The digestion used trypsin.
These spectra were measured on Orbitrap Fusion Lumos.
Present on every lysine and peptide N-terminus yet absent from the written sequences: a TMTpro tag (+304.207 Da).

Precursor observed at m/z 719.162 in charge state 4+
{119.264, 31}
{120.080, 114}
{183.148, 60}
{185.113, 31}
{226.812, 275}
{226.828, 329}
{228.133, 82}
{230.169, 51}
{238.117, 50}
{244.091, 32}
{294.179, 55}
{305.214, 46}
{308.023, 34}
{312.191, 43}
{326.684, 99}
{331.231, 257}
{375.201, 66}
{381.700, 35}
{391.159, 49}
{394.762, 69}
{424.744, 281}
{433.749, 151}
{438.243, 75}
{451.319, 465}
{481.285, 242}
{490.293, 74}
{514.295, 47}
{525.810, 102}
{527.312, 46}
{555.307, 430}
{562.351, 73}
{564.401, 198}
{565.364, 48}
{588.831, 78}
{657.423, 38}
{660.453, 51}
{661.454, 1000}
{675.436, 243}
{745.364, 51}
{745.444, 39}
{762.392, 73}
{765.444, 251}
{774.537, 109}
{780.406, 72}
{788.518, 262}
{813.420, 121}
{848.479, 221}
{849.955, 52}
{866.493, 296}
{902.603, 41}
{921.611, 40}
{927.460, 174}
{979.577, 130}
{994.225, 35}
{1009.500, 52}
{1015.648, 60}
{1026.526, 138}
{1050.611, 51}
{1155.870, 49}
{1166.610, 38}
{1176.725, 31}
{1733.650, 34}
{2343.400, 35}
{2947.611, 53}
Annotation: 451.32 -> y1+, 564.40 -> y2+, 661.45 -> y3+, 331.23 -> y3++, 774.54 -> y4+, 921.61 -> y5+, 1176.73 -> y8+, 555.31 -> b2+, 765.44 -> b4+, 866.49 -> b5+, 979.58 -> b6+, 1050.61 -> b7+, 848.48 -> b5-H2O+, 527.31 -> a2+, 244.09 -> internal-NE, 294.18 -> internal-PIT-H2O, 312.19 -> internal-PIT, 375.20 -> internal-LFN, 391.16 -> internal-FNE, 120.08 -> imm(F), 305.21 -> whole tag
Proposed peptide: SYPITIASGLFNEPASFLPLK (confidence 99%)
Formula: C124[13C]14H215N25[15N]4O36
Calculated mass: 2872.6236 Da
Intensity explained: 49%
Precursor neutral mass: 2872.619 Da
Residues whose order the peaks leave open: S1-Y2, P3-I4, S8-E13, P14-S16
Likely co-fragmented peptide: VASLIINIVNGGANPELR (3+), giving 514.30 -> y4+, 562.35 -> b3+, 675.44 -> b4+, 788.52 -> b5+, 813.42 -> y8+, 927.46 -> y9+, 1015.65 -> b7+, 1026.53 -> y10+